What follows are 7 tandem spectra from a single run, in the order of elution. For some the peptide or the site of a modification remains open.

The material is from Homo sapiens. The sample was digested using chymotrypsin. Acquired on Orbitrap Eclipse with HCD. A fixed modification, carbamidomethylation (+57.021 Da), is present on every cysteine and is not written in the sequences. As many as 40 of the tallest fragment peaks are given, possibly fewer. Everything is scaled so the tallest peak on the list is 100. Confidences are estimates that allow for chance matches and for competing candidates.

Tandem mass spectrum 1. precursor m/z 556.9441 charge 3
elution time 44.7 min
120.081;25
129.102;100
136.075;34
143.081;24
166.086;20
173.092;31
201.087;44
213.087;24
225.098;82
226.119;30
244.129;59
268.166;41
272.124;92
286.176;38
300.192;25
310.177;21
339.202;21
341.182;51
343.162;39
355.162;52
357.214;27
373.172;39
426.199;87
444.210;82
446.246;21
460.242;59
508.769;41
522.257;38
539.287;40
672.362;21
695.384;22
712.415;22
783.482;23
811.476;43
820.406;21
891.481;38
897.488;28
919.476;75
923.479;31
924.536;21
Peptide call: SHLGRPDGVPMPDKY
Match confidence: 90%
Monoisotopic mass: 1667.8090 Da; Error: +0.9 ppm; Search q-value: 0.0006
Fragment matches:
- 136.075: imm Y
- 225.098: b2
- 272.124: internal DGV
- 310.177: y2
- 341.182: internal PDK
- 460.242: b9 2+
- 508.769: b10 2+
- 522.257: y4
- 820.406: b8
- 891.481: a9
- 919.476: b9

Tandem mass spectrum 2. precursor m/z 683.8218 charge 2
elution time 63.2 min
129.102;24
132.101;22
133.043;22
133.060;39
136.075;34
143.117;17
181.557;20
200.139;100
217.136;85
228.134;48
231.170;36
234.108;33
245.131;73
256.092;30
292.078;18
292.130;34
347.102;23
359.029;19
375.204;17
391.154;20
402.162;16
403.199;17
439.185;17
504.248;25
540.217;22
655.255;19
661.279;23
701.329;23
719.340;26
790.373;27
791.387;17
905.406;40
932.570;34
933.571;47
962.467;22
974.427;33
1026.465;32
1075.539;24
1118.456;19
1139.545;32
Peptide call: MITGTSQADCAVL
Match confidence: 99%
Monoisotopic mass: 1365.6268 Da; Error: +1.6 ppm; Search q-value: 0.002
Fragment matches:
- 132.101: y1
- 133.043: imm C(cam)
- 217.136: a2
- 231.170: y2
- 245.131: b2
- 347.102: internal ADC
- 375.204: a4
- 402.162: internal SQAD
- 403.199: b4
- 504.248: b5
- 701.329: b7-H2O
- 719.340: b7
- 790.373: b8
- 905.406: b9
- 1118.456: b11-H2O

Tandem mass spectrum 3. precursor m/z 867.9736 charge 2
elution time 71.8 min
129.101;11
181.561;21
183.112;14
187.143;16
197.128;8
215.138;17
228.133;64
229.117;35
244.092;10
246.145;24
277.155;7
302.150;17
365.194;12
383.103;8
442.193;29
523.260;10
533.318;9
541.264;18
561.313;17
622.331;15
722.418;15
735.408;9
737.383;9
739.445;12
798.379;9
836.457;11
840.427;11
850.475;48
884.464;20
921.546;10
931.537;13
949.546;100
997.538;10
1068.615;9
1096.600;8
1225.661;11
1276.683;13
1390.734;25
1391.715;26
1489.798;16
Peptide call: ITLTGVHQVPTENVQV
Match confidence: 90%
Monoisotopic mass: 1733.9312 Da; Error: +0.8 ppm; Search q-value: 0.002
Fragment matches:
- 187.143: a2
- 197.128: b2-H2O
- 215.138: b2
- 228.133: y2-H2O
- 229.117: y2-NH3
- 244.092: internal EN
- 246.145: y2
- 365.194: internal VHQ
- 442.193: internal PTEN
- 541.264: internal PTENV
- 722.418: b7
- 850.475: b8
- 921.546: a9
- 931.537: b9-H2O
- 949.546: b9
- 1276.683: b12
- 1390.734: b13
- 1489.798: b14

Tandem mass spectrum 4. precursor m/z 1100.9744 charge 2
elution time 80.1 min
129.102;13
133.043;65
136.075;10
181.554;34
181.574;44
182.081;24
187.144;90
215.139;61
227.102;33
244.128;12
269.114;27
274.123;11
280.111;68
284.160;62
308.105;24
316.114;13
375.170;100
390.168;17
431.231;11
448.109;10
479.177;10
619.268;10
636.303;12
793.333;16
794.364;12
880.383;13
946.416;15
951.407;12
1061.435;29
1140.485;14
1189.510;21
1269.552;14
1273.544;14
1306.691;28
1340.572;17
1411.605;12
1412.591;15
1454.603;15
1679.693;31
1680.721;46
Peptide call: TICFPEYTGAN[+0.9840]KYDEAASY
Match confidence: 90%
Monoisotopic mass: 2199.9307 Da; Error: +1.6 ppm; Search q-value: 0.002
Fragment matches:
- 133.043: imm C(cam)
- 136.075: imm Y
- 182.081: y1
- 187.144: a2
- 215.139: b2
- 227.102: internal PE
- 244.128: internal N[+0.9840]K
- 269.114: y2
- 274.123: internal IC
- 280.111: internal CF-CO
- 308.105: internal CF
- 316.114: internal DEA
- 375.170: b3
- 390.168: internal PEY
- 479.177: internal YDEA
- 619.268: internal PEYTGA
- 946.416: y8
- 1061.435: y9
- 1140.485: b10
- 1189.510: y11
- 1273.544: y12-NH3
- 1679.693: y15

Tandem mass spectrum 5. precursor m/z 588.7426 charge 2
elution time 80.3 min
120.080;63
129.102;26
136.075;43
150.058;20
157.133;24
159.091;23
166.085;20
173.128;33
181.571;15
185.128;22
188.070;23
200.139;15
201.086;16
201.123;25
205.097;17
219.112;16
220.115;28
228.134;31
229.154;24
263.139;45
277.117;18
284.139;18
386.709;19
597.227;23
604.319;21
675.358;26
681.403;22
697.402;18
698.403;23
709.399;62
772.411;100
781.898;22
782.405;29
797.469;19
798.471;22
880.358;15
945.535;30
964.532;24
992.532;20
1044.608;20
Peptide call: SEHNEPWFM
Match confidence: 60%
Close rivals: other 40%
Fragment matches:
- 120.080: imm F
- 150.058: y1
- 159.091: imm W
- 597.227: b5
- 880.358: b7

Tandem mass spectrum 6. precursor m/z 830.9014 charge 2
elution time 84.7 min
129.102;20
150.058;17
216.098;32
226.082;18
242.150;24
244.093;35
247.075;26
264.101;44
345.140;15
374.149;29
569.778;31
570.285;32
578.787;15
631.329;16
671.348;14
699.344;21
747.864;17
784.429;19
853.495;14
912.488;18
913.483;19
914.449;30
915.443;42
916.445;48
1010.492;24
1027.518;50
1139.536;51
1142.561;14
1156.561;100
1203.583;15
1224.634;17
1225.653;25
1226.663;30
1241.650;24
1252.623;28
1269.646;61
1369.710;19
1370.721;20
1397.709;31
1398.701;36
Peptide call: QDTIGRLQDEIQNM
Match confidence: 99%
Monoisotopic mass: 1659.7886 Da; Error: -0.2 ppm; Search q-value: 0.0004
Fragment matches:
- 150.058: y1
- 216.098: a2
- 226.082: b2-H2O
- 242.150: internal LQ
- 244.093: b2
- 247.075: y2-NH3
- 264.101: y2
- 345.140: b3
- 374.149: y3-H2O
- 569.778: b10-H2O 2+
- 570.285: b10-H2O 2+ 13C
- 578.787: b10 2+
- 671.348: b6
- 747.864: b13-NH3 2+
- 784.429: b7
- 912.488: b8
- 913.483: b8 13C
- 1010.492: b9-NH3
- 1027.518: b9
- 1139.536: b10-NH3
- 1156.561: b10
- 1203.583: y10
- 1241.650: a11
- 1252.623: b11-NH3
- 1269.646: b11
- 1369.710: a12
- 1370.721: a12 13C
- 1397.709: b12
- 1398.701: b12 13C

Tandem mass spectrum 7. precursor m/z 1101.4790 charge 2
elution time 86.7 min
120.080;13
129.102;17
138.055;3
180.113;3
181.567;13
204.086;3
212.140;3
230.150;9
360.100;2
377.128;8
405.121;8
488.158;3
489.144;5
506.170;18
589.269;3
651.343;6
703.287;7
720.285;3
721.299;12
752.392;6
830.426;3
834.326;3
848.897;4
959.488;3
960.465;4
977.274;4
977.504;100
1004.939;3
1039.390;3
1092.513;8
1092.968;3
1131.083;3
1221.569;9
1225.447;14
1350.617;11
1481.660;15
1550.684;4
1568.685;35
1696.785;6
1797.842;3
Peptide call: CN[-17.0265]FTKSMEEDPQTSREIF
Match confidence: 75%
Close rivals: other 25%
Fragment matches:
- 120.080: imm F
- 212.140: internal TK-H2O
- 230.150: internal TK
- 377.128: a3
- 405.121: b3
- 488.158: b4-H2O
- 489.144: b4-NH3
- 506.170: b4
- 651.343: y5
- 703.287: b6-H2O
- 721.299: b6
- 752.392: y6
- 834.326: b7-H2O
- 848.897: y14 2+
- 959.488: y8-H2O
- 960.465: y8-NH3
- 977.504: y8
- 1092.513: y9
- 1092.968: p-NH3 2+
- 1221.569: y10
- 1225.447: b10
- 1350.617: y11
- 1481.660: y12
- 1550.684: y13-H2O
- 1568.685: y13
- 1696.785: y14
- 1797.842: y15